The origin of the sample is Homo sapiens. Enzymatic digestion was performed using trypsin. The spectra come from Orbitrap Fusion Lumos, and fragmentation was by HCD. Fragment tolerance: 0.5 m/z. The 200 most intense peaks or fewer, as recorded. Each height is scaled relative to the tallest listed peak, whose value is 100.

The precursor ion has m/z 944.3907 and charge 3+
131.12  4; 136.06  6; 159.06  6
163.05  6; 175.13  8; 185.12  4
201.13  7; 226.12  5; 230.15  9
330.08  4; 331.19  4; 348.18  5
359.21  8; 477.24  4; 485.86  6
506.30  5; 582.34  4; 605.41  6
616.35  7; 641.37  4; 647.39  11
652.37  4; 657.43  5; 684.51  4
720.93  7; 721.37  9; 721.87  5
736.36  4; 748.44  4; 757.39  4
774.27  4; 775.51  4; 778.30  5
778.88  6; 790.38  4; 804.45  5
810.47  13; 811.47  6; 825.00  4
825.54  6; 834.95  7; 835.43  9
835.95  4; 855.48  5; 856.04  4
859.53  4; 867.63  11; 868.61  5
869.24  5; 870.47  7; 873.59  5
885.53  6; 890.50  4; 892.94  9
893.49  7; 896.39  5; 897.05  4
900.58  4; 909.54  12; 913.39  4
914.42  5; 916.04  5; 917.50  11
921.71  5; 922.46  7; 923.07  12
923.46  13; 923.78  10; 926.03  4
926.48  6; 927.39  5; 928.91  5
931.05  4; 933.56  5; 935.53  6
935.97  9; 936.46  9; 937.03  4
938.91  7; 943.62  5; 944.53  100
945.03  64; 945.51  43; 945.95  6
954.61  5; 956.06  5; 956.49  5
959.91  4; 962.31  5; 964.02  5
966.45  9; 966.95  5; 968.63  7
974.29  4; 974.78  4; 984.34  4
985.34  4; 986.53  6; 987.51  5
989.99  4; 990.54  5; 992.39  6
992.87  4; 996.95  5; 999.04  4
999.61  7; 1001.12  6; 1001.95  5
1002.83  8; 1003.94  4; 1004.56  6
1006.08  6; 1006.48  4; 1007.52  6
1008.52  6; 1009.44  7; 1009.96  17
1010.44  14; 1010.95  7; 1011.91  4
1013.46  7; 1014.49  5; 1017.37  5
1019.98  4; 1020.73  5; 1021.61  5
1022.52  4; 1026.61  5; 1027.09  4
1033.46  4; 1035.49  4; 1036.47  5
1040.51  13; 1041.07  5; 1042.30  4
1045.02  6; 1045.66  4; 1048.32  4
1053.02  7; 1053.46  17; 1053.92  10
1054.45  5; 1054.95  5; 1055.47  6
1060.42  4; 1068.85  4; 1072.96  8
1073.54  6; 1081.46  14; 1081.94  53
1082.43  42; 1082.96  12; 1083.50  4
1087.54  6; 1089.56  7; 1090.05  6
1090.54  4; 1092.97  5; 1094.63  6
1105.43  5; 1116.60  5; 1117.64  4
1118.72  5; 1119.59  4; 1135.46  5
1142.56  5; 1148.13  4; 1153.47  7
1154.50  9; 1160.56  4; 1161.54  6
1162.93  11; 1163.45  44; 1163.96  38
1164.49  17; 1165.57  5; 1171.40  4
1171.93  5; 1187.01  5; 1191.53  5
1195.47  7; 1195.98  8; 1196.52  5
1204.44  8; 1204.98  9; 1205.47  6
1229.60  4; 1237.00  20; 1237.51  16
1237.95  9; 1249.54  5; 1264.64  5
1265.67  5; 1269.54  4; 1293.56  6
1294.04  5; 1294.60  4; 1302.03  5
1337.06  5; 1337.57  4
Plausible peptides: {"SAAEM(+15.99)YGSSFDLDYDFQ(+0.98)RDYYDR": "tentative"}
Observed mass: 2830.150 Da
Assignments: b9 at 900.58, y15++ at 1009.96, y16++ at 1053.46, y17++ at 1082.43, y18++ or y8 at 1163.45, y19++ at 1237.00